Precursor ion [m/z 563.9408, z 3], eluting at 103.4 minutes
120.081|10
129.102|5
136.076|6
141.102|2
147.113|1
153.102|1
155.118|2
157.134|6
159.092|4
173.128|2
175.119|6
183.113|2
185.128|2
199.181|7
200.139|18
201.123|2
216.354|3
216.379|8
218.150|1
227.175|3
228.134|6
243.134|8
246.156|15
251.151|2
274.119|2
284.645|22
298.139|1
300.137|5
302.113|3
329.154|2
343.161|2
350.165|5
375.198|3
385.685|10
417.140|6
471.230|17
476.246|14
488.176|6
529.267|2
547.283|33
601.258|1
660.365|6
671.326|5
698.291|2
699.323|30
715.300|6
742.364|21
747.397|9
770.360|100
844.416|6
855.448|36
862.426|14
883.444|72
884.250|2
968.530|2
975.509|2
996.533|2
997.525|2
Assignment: NIDWDAIDSIATEAR
Probability correct: 99%
Bond coverage: 11 of 14; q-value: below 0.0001; Protein: tRNA uridine 5-carboxymethylaminomethyl modification enzyme MnmG (mnmG, Q8DRS6); Taxon: Streptococcus mutans; Measured neutral mass: 1688.801 Da
Interpreted peaks:
159.092 imm W
175.119 y1
200.139 a2
228.134 b2
246.156 y2
343.161 b3
375.198 y3
417.140 internal DWD
476.246 y4
488.176 internal DWDA
529.267 y5-H2O
547.283 y5
660.365 y6
715.300 b6
747.397 y7
844.416 y8-H2O
862.426 y8
975.509 y9

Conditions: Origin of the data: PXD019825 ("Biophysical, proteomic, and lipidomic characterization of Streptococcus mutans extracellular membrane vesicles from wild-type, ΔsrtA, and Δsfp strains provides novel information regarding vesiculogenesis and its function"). The material is from Streptococcus mutans serotype C. Digestion: trypsin. The spectra were recorded on Q Exactive HF.